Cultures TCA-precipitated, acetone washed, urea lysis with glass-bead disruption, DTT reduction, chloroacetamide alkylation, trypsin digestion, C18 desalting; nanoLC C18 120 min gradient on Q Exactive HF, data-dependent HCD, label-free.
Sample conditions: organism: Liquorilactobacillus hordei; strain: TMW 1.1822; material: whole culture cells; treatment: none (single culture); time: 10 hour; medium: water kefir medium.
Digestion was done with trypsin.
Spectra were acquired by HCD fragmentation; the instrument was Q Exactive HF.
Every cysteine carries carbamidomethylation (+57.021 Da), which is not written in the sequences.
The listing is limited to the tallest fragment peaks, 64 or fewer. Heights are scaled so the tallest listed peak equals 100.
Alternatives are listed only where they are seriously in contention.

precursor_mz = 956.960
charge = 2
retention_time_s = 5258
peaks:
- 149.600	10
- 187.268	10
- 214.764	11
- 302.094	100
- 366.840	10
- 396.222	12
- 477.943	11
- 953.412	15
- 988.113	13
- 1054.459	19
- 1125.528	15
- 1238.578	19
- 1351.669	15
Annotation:
ion	m/z
y8	953.412
y9	1054.459
y11	1238.578
y12	1351.669
Assignment: EADFVIIATPTNYDSEK
Reliability: highly likely, 90%
Lower-ranked matches: none
Mods: none; Monoisotopic mass: 1911.9102 Da; Matched intensity: 26%; Backbone bonds with an ion: 4 of 16; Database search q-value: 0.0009; Observed mass: 1911.905 Da; Residues whose order the peaks leave open: E1-V5, I7-A8, P10-K17